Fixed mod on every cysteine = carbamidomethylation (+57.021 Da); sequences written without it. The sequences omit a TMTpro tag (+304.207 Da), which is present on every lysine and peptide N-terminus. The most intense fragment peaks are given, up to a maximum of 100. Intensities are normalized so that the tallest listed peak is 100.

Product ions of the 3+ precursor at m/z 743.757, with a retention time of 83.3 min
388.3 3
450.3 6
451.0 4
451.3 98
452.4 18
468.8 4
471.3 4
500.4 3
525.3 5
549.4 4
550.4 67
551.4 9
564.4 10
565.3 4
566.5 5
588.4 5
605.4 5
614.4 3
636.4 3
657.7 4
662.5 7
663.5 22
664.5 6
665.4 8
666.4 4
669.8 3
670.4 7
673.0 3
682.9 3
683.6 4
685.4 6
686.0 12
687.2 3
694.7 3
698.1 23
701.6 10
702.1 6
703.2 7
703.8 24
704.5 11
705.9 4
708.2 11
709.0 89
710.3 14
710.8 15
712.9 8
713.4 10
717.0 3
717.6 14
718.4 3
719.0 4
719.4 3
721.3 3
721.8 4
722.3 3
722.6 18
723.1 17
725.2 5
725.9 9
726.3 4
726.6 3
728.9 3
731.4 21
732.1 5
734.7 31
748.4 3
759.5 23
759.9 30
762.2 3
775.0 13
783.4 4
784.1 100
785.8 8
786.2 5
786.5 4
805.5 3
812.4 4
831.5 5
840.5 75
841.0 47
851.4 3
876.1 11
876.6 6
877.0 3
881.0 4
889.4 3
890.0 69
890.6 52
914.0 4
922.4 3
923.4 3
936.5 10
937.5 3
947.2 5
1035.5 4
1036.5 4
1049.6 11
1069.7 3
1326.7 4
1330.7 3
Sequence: FGEQAVLCGGTAALVK
Certainty: firm
Modified residues: only the fixed ones; Elemental formula: C87[13C]14H167N21[15N]4O28S; Share of listed intensity explained: 38%; Backbone bonds with an ion: 8 of 15; Source protein: Ketol-acid reductoisomerase (NADP(+)) (ilvC, A0ABY3WLM2); Position in protein: 193-208; Protein's organism: Streptomyces formicae; Observed mass: 2228.249 Da; Cleavage: one end was not made by the enzyme; Order taken from the database: F1-V6, G9-T11
Annotation: 451.3 = y1, 550.4 = y2, 663.5 = y3, 734.7 = y4, 805.5 = y5, 936.5 = b6, 1049.6 = b7, 605.4 = b8 2+, 784.1 = b13 2+, 840.5 = b14 2+, 703.8 = b11-H2O 2+, 775.0 = b13-H2O 2+, 551.4 = y2 13C, 664.5 = y3 13C, 937.5 = b6 13C

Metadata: The sample derives from Streptomyces formicae. Experimental condition: material: whole-cell biomass; medium: SFM agar; time: 5 days growth. The peptides come from proteins digested with trypsin. Fragmentation: CID; instrument: Orbitrap Eclipse. Fragment masses are of low resolution, good to about 0.5 m/z.